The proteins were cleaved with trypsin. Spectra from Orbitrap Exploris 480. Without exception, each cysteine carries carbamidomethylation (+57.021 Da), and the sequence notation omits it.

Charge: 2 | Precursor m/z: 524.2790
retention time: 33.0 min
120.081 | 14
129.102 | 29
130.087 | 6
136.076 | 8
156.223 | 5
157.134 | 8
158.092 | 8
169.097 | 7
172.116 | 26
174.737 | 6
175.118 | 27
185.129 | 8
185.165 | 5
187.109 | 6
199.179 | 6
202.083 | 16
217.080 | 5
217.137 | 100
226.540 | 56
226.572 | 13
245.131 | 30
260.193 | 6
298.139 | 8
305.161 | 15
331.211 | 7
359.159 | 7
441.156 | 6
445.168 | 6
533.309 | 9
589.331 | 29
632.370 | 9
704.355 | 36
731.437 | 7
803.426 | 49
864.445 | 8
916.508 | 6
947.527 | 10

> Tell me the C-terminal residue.
Lysine, i.e. K.

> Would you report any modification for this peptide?
No reportable modification.

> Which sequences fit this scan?
* MLVDGSGQIK - high

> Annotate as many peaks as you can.
260.193 → y2
589.331 → y6
704.355 → y7
803.426 → y8
916.508 → y9
245.131 → b2
129.102 → y1-18
130.087 → y1-17
217.137 → a2
202.083 → GSG internal

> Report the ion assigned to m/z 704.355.
The peak at m/z 704.355 is y7: the last 7 residues (DGSGQIK), charge 1+.

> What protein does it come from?
T-complex protein 1 subunit zeta (DAEQUDRAFT_751814, A0A165NMP3, Daedalea quercina), residues 47 to 56 (other genes whose proteins hold it: 1).

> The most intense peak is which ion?
For m/z 217.137, the assignment is a2: the first 2 residues (ML), charge 1+, minus CO.

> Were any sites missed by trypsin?
Missed sites: 0.